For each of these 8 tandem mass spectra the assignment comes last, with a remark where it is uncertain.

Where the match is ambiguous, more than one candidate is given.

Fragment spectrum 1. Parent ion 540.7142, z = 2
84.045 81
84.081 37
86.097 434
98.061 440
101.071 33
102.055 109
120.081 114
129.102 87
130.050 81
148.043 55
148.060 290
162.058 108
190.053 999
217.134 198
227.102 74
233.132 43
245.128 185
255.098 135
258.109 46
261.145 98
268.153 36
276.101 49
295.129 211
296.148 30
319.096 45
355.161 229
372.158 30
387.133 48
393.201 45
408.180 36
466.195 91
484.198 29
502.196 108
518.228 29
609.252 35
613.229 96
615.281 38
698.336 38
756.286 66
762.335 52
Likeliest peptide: [+42.0106]-M[+15.9949]EPEQM[+15.9949]LE (prob. 0.99)
Modifications: acetylation on the N-terminus, oxidation on M1 and oxidation on M6
Formula: C43H69N9O19S2
Error: -1.2 ppm
Intensity explained: 64%
From protein: Protein dpy-30 homolog (DPY30, Q9C005)
Residues: 1-8
Organism: Homo sapiens
Residues whose order the peaks leave open: P3-Q5
Fragment annotation:
mz,ion
84.045,immonium E-H2O
86.097,immonium L/I
101.071,immonium Q
102.055,immonium E
130.050,y1-H2O
148.060,y1
162.058,a1
190.053,b1
227.102,internal EP
255.098,b2-CH4SO
258.109,internal EQ
261.145,y2
276.101,internal QM[+15.9949]
319.096,b2
355.161,internal PEQ
408.180,y3
502.196,internal PEQM[+15.9949]
518.228,y4-H2O
609.252,b5-CH4SO
615.281,internal PEQM[+15.9949]L
698.336,y6-CH4SO
756.286,b6-CH4SO
762.335,y6

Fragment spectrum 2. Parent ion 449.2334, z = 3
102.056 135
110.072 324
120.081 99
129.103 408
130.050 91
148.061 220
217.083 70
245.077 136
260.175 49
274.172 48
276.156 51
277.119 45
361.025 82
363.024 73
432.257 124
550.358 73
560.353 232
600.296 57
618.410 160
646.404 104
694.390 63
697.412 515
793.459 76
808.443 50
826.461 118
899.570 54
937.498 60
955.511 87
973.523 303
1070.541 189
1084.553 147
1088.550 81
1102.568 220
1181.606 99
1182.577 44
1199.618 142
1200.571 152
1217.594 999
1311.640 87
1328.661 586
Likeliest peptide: KDEFEHKRKE (prob. 0.99)
Modifications: none
Formula: C58H92N18O19
Error: -0.2 ppm
Intensity explained: 68%
From protein: Heat shock 70 kDa protein 1A (HSPA1A, P0DMV8)
Residues: 589-598
Organism: Homo sapiens
Residues whose order the peaks leave open: none
Fragment annotation:
mz,ion
102.056,immonium E
110.072,immonium H
120.081,immonium F
130.050,y1-H2O
148.061,y1
217.083,internal DE-CO
245.077,internal DE
276.156,y2
277.119,internal EF
432.257,y3
550.358,internal HKRK
560.353,y4
600.296,y9-H2O(2+)
697.412,y5
808.443,y6-H2O
826.461,y6
955.511,y7-H2O
973.523,y7
1070.541,b8
1084.553,y8-H2O
1102.568,y8
1181.606,b9-NH3
1200.571,y9-NH3
1217.594,y9

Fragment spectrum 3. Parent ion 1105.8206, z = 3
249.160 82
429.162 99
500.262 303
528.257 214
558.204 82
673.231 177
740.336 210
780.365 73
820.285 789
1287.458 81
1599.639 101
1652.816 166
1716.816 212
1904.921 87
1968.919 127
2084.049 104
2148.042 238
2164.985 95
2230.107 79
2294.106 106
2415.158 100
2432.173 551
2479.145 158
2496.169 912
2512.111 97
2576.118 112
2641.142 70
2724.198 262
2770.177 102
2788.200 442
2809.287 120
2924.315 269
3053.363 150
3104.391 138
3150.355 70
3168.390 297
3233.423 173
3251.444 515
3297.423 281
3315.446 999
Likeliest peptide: LYNHPDVRAFLQM[+15.9949]DSPKHQSDPSEDEDE (prob. 0.90)
Modifications: oxidation on M13
Formula: C140H207N39O53S
Error: -0.7 ppm
Intensity explained: 82%
From protein: Serine/threonine-protein kinase Sgk3 (SGK3, Q96BR1)
Residues: 107-134
Organism: Homo sapiens
Residues whose order the peaks leave open: L1-H4, P5-D6, V7-D14, S15-K17, H18-Q19, S20-D21, P22-E24
Fragment annotation:
mz,ion
249.160,a2
429.162,internal DPSE
500.262,a4
528.257,b4
558.204,internal PSEDE
673.231,internal PSEDED
740.336,b6
820.285,y7
1287.458,y11
1599.639,y14
1652.816,b14-CH4SO
1716.816,b14
2148.042,b18-H2O
2230.107,b19-CH4SO
2294.106,b19
2432.173,b21-CH4SO
2479.145,b21-NH3
2496.169,b21
2512.111,y22-CH4SO
2576.118,y22
2724.198,y24-CH4SO
2770.177,y24-H2O
2788.200,y24
2809.287,b24
2924.315,b25
3053.363,b26
3104.391,b27-CH4SO
3168.390,b27
3315.446,p

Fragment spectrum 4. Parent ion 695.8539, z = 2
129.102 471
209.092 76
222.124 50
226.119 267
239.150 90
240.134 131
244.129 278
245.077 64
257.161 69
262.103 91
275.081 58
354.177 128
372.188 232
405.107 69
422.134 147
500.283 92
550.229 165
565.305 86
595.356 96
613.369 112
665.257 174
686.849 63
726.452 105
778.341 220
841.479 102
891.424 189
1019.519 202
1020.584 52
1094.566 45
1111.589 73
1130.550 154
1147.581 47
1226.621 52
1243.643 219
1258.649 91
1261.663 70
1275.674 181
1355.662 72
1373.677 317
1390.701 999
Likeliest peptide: DKQKILDKC[+57.0215]NE (prob. 0.99)
Modifications: carbamidomethylation on C9
Formula: C57H99N17O21S
Error: +0.7 ppm
Intensity explained: 78%
From protein: Heat shock cognate 71 kDa protein (HSPA8, P11142)
Residues: 566-576
Organism: Homo sapiens
Residues whose order the peaks leave open: none
Fragment annotation:
mz,ion
226.119,b2-H2O
244.129,b2
245.077,y2-NH3
257.161,internal KQ
262.103,y2
275.081,internal C[+57.0215]N
354.177,b3-H2O
372.188,b3
405.107,y3-NH3
422.134,y3
500.283,b4
550.229,y4
565.305,b9(2+)
595.356,b5-H2O
613.369,b5
665.257,y5
686.849,p-H2O(2+)
726.452,b6
778.341,y6
841.479,b7
891.424,y7
1019.519,y8
1111.589,b9-H2O
1130.550,y9-NH3
1147.581,y9
1226.621,b10-NH3
1243.643,b10
1258.649,y10-NH3
1275.674,y10
1390.701,p

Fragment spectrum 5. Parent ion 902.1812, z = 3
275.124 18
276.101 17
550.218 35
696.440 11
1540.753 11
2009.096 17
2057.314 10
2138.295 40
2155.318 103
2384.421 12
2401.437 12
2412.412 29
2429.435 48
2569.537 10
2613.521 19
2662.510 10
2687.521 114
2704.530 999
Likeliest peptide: VILRVDNIIKAAPRKRVPDHHPC[+57.0215] (prob. 0.60); anything else (prob. 0.40)
Fragment annotation:
mz,ion
276.101,y2
550.218,y4
696.440,b6
2009.096,y17
2138.295,b19-NH3
2155.318,b19
2401.437,a21
2412.412,b21-NH3
2429.435,b21
2704.530,p

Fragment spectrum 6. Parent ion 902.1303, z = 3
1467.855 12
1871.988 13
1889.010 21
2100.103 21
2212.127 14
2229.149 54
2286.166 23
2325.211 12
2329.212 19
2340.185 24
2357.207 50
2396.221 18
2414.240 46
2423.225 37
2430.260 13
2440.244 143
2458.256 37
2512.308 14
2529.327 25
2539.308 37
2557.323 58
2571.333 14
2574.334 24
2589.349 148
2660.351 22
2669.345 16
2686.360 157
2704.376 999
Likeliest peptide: DGGIIRRTKRKGEGYSNPNEGATVE (prob. 0.90)
Modifications: none
Formula: C112H186N38O40
Error: +0.1 ppm
Intensity explained: 83%
From protein: Peptidyl-prolyl cis-trans isomerase FKBP5 (FKBP5, Q13451)
Residues: 145-169
Organism: Homo sapiens
Residues whose order the peaks leave open: G2-E13, G14-N17, P18-N19
Fragment annotation:
mz,ion
1467.855,b13
1871.988,b17-NH3
1889.010,b17
2100.103,b19
2212.127,b20-NH3
2229.149,b20
2286.166,b21
2329.212,a22
2340.185,b22-NH3
2357.207,b22
2430.260,a23
2440.244,b23-H2O
2458.256,b23
2529.327,a24
2539.308,b24-H2O
2557.323,b24
2571.333,y24-H2O
2589.349,y24
2704.376,p

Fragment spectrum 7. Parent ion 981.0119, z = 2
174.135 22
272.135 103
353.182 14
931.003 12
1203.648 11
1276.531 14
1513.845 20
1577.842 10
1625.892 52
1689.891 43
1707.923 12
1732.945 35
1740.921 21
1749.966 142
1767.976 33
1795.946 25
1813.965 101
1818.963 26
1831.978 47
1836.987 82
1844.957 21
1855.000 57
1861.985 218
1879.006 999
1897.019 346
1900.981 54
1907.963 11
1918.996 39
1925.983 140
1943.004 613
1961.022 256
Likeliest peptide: RDRRIYANM[+15.9949]FKKFAE (prob. 0.60); anything else (prob. 0.40)
Fragment annotation:
mz,ion
272.135,b2
1577.842,b12-H2O
1625.892,y13-CH4SO
1689.891,y13
1740.921,y14-CH4SO
1749.966,b14-CH4SO
1795.946,b14-H2O
1813.965,b14
1961.022,p

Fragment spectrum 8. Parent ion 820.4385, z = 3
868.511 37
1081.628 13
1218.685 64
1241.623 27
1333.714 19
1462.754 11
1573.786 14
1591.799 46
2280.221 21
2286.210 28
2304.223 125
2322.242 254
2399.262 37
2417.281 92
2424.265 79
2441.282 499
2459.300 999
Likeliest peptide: ARIRQKDEEDKARFRGIFSH (prob. 0.90)
Modifications: none
Formula: C106H171N37O31
Error: -0.2 ppm
Intensity explained: 58%
From protein: AH receptor-interacting protein (AIP, O00170)
Residues: 311-330
Organism: Homo sapiens
Residues whose order the peaks leave open: A1-D7, K11-S19
Fragment annotation:
mz,ion
868.511,b7
1218.685,y10
1241.623,b10
1333.714,y11
1462.754,y12
1573.786,y13-H2O
1591.799,y13
2286.210,b19-H2O
2304.223,b19
2459.300,p

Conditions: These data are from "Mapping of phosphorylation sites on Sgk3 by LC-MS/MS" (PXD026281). Taxon: Homo sapiens. The sample: strain: HEK 293T cells (expression host); material: purified recombinant Sgk3 protein; extract: GluC digest. Digestion of the proteins employed Glu-C. Instrument used: Q Exactive. Fragment peaks have been charge-reduced to 1+ wherever their charge could be determined.